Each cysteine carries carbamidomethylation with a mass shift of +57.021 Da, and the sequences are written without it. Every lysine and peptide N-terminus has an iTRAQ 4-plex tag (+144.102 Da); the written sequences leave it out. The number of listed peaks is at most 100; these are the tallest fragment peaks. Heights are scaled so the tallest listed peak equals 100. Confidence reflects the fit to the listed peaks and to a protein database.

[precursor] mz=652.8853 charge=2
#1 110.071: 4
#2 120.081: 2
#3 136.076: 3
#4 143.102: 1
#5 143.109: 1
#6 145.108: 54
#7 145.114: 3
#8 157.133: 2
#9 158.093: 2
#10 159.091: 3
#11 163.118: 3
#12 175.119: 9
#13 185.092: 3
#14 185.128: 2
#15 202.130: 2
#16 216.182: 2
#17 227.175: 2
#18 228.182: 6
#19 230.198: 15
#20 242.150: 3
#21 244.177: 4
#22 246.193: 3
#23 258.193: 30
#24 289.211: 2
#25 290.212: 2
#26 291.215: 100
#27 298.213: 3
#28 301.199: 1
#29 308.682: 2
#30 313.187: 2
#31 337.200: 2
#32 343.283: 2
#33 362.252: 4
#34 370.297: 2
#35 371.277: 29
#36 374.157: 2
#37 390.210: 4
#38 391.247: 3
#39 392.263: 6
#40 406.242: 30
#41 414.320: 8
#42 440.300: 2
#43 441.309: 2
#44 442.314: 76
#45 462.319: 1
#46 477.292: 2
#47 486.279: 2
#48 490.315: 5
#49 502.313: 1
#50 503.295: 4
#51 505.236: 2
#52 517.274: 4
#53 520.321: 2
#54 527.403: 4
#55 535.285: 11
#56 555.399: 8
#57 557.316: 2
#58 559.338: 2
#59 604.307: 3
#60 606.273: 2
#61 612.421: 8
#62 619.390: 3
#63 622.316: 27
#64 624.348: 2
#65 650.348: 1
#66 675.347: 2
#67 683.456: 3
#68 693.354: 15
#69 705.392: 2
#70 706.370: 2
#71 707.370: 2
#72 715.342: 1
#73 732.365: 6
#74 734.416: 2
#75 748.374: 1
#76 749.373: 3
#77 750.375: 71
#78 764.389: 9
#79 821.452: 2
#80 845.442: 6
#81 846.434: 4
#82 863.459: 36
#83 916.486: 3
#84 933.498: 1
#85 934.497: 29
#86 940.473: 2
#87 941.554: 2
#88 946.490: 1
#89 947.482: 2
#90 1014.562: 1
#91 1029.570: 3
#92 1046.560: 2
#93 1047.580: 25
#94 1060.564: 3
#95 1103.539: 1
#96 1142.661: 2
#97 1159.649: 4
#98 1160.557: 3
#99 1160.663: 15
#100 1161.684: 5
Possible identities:
* ILAIGASEDK (prob. 0.99)
Chemical formula: C52[13C]6H101N13[15N]2O18
Calculated mass: 1303.7591 Da
Share of listed intensity explained: 77%
Source protein: Dihydrolipoyllysine-residue acetyltransferase component of pyruvate dehydrogenase complex, mitochondrial (Dlat, Q8BMF4)
Observed mass: 1303.756 Da
Stretches of unproven order: none
Assignments: 291.215: y1, 406.242: y2, 535.285: y3, 622.316: y4, 693.354: y5, 750.375: y6, 863.459: y7, 934.497: y8, 1047.580: y9, 258.193: b1, 371.277: b2, 442.314: b3, 555.399: b4, 612.421: b5, 683.456: b6, 1014.562: b9, 517.274: y3-18, 604.307: y4-18, 675.347: y5-18, 732.365: y6-18, 845.442: y7-18, 846.434: y7-17, 916.486: y8-18, 1029.570: y9-18, 230.198: a1, 343.283: a2, 414.320: a3, 527.403: a4, 157.133: int(LA-28), 185.128: int(LA), 242.150: int(AIG), 298.213: int(LAI), 313.187: int(AIGA), 145.108: cleaved tag

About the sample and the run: The sample was sourced from Mus musculus. The sample: material: sperm; itraq mix: Cmtm4 knockout and wild type. Enzyme used for proteolysis: trypsin. Run on Q Exactive.